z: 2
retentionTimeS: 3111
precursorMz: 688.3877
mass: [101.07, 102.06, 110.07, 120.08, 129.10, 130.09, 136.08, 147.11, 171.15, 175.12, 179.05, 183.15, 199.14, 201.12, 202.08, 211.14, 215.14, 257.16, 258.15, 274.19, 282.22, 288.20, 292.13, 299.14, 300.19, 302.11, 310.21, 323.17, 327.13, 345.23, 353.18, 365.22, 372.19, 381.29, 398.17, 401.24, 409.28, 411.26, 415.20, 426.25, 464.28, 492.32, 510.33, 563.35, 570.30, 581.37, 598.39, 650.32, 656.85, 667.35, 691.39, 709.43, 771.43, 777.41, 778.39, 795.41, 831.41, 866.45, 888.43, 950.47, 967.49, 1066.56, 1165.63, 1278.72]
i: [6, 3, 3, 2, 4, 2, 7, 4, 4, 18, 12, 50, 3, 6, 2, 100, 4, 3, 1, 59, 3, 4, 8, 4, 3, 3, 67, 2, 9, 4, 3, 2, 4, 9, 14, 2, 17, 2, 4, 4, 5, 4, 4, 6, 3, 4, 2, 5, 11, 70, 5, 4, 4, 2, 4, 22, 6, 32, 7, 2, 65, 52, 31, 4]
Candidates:
1. PLVVTAQPGSGPPR (99%)
Modified residues: none; Molecular formula: C61H102N18O18; Calculated monoisotopic mass: 1374.7619 Da; Mass error: -0.8 ppm; Cleavages seen: 10 of 13; Order taken from the database: G9-S10, G11-P13
Assignments: Q immonium = 101.07; internal VV-CO = 171.15; y1 = 175.12; a2 = 183.15; internal VV = 199.14; internal VT = 201.12; internal GSG = 202.08; b2 = 211.14; a3 = 282.22; internal VVT = 300.19; b3 = 310.21; a4 = 381.29; b4 = 409.28; y4 = 426.25; b5-H2O = 492.32; b5 = 510.33; b6-H2O = 563.35; y6 = 570.30; b6 = 581.37; y7-NH3 = 650.32; y7 = 667.35; b7 = 709.43; y8-H2O = 777.41; y8-NH3 = 778.39; y8 = 795.41; y9 = 866.45; y10-NH3 = 950.47; y10 = 967.49; y11 = 1066.56; y12 = 1165.63; y13 = 1278.72

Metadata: Material from Homo sapiens was analysed. Sample details: material: cultured cells; medium: RPMI 1640 with 10% fetal calf serum. Digestion was done with trypsin. Peptides were fragmented with HCD.